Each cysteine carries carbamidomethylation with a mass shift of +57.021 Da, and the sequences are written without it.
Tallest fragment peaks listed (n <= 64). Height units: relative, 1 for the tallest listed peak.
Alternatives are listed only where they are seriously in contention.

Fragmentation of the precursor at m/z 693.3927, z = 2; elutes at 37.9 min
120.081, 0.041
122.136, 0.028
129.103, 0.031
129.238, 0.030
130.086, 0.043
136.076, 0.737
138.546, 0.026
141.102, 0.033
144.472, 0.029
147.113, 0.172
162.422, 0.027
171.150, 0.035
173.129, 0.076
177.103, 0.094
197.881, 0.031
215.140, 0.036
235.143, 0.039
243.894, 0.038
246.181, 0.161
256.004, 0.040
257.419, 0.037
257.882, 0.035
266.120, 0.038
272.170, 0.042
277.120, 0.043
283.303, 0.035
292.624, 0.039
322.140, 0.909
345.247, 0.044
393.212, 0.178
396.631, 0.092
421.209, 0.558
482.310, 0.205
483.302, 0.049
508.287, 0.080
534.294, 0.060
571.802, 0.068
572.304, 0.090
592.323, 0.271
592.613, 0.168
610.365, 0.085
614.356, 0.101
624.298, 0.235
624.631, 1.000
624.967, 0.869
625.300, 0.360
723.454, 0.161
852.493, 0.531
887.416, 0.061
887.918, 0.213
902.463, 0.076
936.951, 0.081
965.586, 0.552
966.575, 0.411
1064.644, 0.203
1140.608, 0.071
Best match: TGYVIELQHVVK [99%]
Modifications: none
Theoretical neutral mass: 1384.7715 Da
Error: -0.4 ppm
Bond coverage: 10 of 11
Precursor neutral mass: 1384.771 Da
Order taken from the database: T1-G2
Fragment matches:
322.140  b3
136.076  imm. Y
421.209  b4
965.586  y8
852.493  y7
482.310  y4
1064.644  y9
393.212  a4
147.113  y1
246.181  y2
723.454  y6
614.356  y10++
610.365  y5
1140.608  b10
534.294  b5
483.302  y8++
345.247  y3
130.086  y1-NH3
129.103  y1-H2O

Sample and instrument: Sample from Homo sapiens. The experiment used HCD for fragmentation.